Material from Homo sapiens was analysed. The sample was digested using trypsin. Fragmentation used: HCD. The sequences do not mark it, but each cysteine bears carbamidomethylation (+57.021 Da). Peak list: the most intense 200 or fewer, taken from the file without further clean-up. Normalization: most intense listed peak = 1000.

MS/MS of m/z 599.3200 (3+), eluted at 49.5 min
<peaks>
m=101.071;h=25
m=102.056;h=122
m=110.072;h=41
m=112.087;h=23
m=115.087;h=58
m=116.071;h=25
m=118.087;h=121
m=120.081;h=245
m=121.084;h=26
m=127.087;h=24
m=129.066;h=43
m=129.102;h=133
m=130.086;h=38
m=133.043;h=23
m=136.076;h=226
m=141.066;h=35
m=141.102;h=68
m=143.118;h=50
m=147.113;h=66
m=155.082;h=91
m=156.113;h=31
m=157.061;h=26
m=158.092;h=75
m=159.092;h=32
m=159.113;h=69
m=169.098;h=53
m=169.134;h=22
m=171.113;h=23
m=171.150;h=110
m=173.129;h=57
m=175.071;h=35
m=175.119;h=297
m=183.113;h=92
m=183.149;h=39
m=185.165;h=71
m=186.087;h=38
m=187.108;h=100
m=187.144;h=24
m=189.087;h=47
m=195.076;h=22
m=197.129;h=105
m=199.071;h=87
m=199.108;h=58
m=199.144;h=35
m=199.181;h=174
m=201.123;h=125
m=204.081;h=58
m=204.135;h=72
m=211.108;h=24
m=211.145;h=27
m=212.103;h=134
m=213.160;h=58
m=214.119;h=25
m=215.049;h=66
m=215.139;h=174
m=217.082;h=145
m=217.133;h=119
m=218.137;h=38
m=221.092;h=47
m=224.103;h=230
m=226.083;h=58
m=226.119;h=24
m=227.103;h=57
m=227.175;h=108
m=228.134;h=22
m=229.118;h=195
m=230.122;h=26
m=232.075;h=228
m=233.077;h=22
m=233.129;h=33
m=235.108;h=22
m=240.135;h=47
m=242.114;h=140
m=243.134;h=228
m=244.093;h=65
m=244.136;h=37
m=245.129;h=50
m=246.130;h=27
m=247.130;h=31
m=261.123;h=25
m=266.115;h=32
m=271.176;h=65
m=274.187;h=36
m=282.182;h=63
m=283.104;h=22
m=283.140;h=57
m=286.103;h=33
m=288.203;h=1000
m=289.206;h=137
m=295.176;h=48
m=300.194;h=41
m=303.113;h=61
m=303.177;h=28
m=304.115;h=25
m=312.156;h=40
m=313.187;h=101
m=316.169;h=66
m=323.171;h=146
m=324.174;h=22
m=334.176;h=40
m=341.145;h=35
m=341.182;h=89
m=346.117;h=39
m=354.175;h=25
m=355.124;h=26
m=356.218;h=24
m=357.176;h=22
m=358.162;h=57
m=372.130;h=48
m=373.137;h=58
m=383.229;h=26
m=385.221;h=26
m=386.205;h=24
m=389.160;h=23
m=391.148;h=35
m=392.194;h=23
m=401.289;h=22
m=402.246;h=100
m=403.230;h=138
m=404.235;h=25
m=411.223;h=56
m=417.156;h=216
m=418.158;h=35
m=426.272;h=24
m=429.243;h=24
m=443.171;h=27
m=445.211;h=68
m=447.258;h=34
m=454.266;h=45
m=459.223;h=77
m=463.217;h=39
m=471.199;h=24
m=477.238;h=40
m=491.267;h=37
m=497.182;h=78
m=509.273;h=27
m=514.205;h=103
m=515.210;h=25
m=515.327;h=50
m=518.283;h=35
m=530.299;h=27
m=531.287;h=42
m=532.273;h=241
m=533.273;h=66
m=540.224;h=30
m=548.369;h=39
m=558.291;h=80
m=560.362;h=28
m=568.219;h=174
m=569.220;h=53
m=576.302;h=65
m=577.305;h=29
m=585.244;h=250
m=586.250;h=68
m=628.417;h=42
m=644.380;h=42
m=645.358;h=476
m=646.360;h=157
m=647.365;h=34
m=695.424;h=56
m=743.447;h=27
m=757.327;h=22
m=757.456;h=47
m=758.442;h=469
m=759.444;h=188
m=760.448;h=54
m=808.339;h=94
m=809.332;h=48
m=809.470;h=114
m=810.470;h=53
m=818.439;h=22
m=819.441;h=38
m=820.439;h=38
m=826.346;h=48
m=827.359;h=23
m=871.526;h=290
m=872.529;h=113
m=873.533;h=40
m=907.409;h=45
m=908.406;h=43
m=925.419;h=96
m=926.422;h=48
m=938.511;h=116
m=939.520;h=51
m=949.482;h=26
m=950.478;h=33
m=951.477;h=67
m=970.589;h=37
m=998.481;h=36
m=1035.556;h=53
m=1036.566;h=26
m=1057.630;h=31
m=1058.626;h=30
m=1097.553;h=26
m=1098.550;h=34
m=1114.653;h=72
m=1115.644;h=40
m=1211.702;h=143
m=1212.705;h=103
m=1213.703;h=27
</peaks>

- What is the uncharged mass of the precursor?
  1794.938 Da = 3 × (m/z − 1.00728).

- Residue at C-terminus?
  That is arginine (R).

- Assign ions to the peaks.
  immonium E (102.056) | immonium R-NH3 (112.087) | int(PG-CO) (127.087) | immonium C(cam) (133.043) | int(PA-CO) (141.102) | int(PG) (155.082) | y(1)-NH3 (158.092) | int(SV-CO) (159.113) | int(PA) (169.098) | y(1) (175.119) | int(VI-CO) (185.165) | int(AN) (186.087) | int(SV) (187.108) | int(IL-CO) (199.181) | int(N(deam)L-CO) (201.123) | a(2) (204.081) | int(NP) (212.103) | int(VI) (213.160) | int(LE-CO) (215.139) | int(PGS-H2O) (224.103) | int(APG) (226.119) | int(IL) (227.175) | int(N(deam)L) (229.118) | int(N(deam)L) isotope (230.122) | b(2) (232.075) | b(2) isotope (233.077) | int(PGS) (242.114) | int(LE) (243.134) | int(LE) isotope (244.136) | y(2)-NH3 (271.176) | int(SVI-H2O) (282.182) | int(ANP) (283.140) | y(2) (288.203) | y(2) isotope (289.206) | int(SVI) (300.194) | b(3) (303.113) | b(3) isotope (304.115) | int(PAPG) (323.171) | int(PAPG) isotope (324.174) | int(PGSV) (341.182) | int(CAN) (346.117) | int(ANPA) (354.175) | int(LLE) (356.218) | int(LEN(deam)) (358.162) | y(3)-H2O (385.221) | y(3)-NH3 (386.205) | a(4) (389.160) | y(3) (403.230) | y(3) isotope (404.235) | b(4) (417.156) | b(4) isotope (418.158) | int(CANP) (443.171) | int(PGSVI) (454.266) | b(5)-NH3 (497.182) | int(PAPGSV) (509.273) | b(5) (514.205) | b(5) isotope (515.210) | y(4) (532.273) | y(4) isotope (533.273) | b(6)-NH3 (568.219) | b(6)-NH3 isotope (569.220) | b(6) (585.244) | b(6) isotope (586.250) | y(5) (645.358) | y(5) isotope (646.360) | y(5) 2nd isotope (647.365) | y(6) (758.442) | y(6) isotope (759.444) | y(6) 2nd isotope (760.448) | b(9)-H2O (808.339) | b(9)-NH3 (809.332) | b(9) (826.346) | y(7) (871.526) | y(7) isotope (872.529) | y(7) 2nd isotope (873.533) | b(10)-H2O (907.409) | b(10)-H2O isotope (908.406) | b(10) (925.419) | b(10) isotope (926.422) | y(8) (970.589) | y(9) (1057.630) | y(9) isotope (1058.626) | y(10) (1114.653) | y(11) (1211.702) | y(11) isotope (1212.705) | y(11) 2nd isotope (1213.703)

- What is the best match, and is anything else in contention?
  ACANPAPGSVILLEN(deam)LR, 99%

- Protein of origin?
  Phosphoglycerate kinase 2 (PGK2, P07205), residues 107 to 123.